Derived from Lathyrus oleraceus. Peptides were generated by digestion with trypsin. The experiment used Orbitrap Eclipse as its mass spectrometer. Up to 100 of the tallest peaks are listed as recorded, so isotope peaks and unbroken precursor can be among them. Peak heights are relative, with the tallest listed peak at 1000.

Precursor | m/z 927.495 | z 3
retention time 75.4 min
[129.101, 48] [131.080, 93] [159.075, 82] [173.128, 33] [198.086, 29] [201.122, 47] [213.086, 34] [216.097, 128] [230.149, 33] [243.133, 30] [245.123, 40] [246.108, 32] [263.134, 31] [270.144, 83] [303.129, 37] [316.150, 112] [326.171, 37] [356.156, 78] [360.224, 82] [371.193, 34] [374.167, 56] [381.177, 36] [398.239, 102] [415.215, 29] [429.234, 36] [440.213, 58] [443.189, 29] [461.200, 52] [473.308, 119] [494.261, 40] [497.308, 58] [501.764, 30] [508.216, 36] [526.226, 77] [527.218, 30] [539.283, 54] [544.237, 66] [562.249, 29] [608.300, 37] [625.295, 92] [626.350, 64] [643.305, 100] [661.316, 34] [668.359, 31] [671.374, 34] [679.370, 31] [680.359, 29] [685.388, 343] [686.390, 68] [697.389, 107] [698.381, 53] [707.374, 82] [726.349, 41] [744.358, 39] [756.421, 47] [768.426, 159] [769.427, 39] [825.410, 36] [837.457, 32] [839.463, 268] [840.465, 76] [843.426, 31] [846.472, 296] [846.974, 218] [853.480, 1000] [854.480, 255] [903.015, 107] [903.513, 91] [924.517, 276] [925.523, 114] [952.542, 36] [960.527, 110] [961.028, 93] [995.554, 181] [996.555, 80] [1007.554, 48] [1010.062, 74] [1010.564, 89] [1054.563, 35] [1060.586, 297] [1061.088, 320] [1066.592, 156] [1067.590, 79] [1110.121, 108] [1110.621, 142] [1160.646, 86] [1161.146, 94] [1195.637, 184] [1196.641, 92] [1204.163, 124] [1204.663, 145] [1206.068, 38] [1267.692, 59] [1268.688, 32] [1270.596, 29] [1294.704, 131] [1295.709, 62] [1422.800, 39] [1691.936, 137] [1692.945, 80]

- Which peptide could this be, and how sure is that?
  SASQSTVTVDIPATKVEAAAPAPDINVK
Estimated confidence: near certain
Other candidates: none found

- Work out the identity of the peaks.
  y1-H2O	129.101
a2	131.080
b2	159.075
int TV-CO	173.128
int SQ-H2O	198.086
int TV	201.122
int PD	213.086
int SQ	216.097
int TK	230.149
b3	246.108
int PAT	270.144
int SQS	303.129
int TVD	316.150
int DIP	326.171
b4-H2O	356.156
y3	360.224
int VEAA	371.193
b4	374.167
int PAPD	381.177
int PATK	398.239
int TVDI	429.234
int PDIN	440.213
b5-H2O	443.189
b5	461.200
y4	473.308
int PAPDI	494.261
int PATKV	497.308
int PDINV	539.283
b6-H2O	544.237
b6	562.249
int PATKVE	626.350
b7-H2O	643.305
b7	661.316
y6-NH3	668.359
y6	685.388
y6 isotope	686.390
b8-H2O	744.358
y7	756.421
b9-H2O	843.426
y17++	846.472
y17++ isotope	846.974
y8	853.480
y8 isotope	854.480
y18++	903.015
y18++ isotope	903.513
y9	924.517
y9 isotope	925.523
y19++	960.527
y19++ isotope	961.028
y10	995.554
y10 isotope	996.555
y20++	1010.062
y20++ isotope	1010.564
y21++	1060.586
y21++ isotope	1061.088
y11	1066.592
y11 isotope	1067.590
y22++	1110.121
y22++ isotope	1110.621
y23++	1160.646
y23++ isotope	1161.146
y12	1195.637
y12 isotope	1196.641
y24++	1204.163
y24++ isotope	1204.663
y13	1294.704
y13 isotope	1295.709
y14	1422.800
y17	1691.936
y17 isotope	1692.945

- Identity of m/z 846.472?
  m/z 846.472: y17++, the last 17 residues (PATKVEAAAPAPDINVK), charge 2+.

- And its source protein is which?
  Protein TIC 40, chloroplastic (TIC40, Q8GT66, Pisum sativum), residues 185 to 212; it is shared, with other genes numbering 1.

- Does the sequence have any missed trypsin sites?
  Yes, 1; the enzyme did not cut after K15.

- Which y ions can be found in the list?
  y3, y4, y6, y7, y8, y9, y10, y11, y12, y13, y14, y17, y18, y19, y20, y21, y22, y23 and y24.